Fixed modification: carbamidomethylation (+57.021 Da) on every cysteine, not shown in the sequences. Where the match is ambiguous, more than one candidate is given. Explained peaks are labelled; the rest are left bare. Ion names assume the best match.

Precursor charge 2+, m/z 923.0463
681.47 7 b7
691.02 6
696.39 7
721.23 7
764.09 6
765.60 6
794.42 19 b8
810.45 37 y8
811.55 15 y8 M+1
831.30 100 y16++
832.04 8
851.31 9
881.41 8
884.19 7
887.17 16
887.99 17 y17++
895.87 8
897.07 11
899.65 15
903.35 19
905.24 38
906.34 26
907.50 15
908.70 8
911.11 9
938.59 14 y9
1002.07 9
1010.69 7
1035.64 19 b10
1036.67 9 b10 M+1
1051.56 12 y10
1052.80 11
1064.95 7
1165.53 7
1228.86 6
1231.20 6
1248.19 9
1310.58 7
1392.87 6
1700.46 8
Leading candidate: ALPGDQVLLQPTPLALAK, probability 90%
Mods: none; Molecular formula: C85H145N21O24; Share of listed intensity explained: 44%; Backbone bonds with an ion: 6 of 17; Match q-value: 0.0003; Neutral mass: 1844.078 Da

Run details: Organism: Ceratopteris richardii. The sample: run type: fraction series; material: frond extract; extract: native extract, size exclusion chromatography. Protease used: trypsin. Acquired on Orbitrap Fusion. Fragments were measured at unit resolution, so match them within 0.5 m/z.